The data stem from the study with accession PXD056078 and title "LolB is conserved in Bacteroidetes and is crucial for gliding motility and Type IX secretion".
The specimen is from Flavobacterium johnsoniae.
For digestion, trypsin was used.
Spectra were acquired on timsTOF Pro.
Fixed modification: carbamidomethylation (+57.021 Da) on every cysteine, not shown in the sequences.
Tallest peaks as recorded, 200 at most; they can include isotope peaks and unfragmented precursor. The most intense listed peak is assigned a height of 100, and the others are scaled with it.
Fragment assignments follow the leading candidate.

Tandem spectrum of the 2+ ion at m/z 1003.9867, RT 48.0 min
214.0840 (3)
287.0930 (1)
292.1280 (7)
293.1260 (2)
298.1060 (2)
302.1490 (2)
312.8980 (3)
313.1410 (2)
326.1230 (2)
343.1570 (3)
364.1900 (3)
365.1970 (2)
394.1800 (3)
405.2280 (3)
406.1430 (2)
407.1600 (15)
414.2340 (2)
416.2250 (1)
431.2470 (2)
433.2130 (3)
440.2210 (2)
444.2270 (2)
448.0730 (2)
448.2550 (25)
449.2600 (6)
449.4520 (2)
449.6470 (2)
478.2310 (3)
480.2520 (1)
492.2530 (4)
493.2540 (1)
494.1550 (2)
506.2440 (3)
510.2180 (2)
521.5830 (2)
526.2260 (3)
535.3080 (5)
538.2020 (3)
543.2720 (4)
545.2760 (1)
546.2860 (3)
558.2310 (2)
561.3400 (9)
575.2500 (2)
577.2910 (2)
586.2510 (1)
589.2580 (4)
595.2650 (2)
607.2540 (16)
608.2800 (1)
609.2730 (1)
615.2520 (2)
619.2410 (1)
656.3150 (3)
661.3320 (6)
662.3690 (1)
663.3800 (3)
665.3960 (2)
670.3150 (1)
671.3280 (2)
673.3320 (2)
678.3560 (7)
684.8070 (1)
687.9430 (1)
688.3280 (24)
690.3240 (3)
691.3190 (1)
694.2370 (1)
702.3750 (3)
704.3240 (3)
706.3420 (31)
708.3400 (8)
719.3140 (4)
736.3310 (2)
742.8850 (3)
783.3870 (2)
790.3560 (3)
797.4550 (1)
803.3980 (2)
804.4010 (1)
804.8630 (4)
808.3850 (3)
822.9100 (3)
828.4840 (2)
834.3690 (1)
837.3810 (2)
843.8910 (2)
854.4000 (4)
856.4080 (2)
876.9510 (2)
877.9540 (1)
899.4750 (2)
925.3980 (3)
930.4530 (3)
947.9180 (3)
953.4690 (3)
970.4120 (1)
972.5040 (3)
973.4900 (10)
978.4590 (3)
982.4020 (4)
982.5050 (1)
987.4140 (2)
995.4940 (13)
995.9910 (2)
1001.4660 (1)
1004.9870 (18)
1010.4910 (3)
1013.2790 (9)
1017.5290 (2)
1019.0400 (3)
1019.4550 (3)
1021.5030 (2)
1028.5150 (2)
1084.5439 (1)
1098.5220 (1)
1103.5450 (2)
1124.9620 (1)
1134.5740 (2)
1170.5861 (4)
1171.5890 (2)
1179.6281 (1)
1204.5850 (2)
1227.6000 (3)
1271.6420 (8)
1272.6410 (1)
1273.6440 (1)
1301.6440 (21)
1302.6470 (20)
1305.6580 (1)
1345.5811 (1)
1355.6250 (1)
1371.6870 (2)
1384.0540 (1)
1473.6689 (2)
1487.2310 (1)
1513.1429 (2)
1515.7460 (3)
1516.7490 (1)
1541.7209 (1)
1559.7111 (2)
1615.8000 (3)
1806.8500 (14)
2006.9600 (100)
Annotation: 448.2550 -> y4, 561.3400 -> y5, 1103.5450 -> y9, 1204.5850 -> y10, 1301.6440 -> y11, 1515.7460 -> y13, 1806.8500 -> y15, 364.1900 -> b3, 492.2530 -> b4, 706.3420 -> b6, 803.3980 -> b7, 1019.4550 -> b9, 1345.5811 -> b11, 1559.7111 -> b13, 543.2720 -> y9-H2O++, 589.2580 -> b5-H2O, 688.3280 -> b6-H2O, 1001.4660 -> b9-H2O, 1541.7209 -> b13-H2O, 995.4940 -> precursor-NH3++, 302.1490 -> internal PFG, 407.1600 -> internal YQD, 365.1970 -> b3 13C, 449.2600 -> y4 13C, 493.2540 -> b4 13C, 804.4010 -> b7 13C, 995.9910 -> precursor-NH3++ 13C, 1302.6470 -> y11 13C, 1516.7490 -> y13 13C
Suggested sequence: SIYQDVPTDYYTIPFGK, 0.50; SIYQDVPTDYYTLPFGK, 0.50
Leucine and isoleucine cannot be told apart here.
Further peaks fit a co-eluting peptide: FM(ox)VDQVTSTSVNFNVFR, 2+, precursor 1003.98. Ions: 394.1800 -> b3, 736.3310 -> b6, 837.3810 -> b7, 1170.5861 -> y10, 1271.6420 -> y11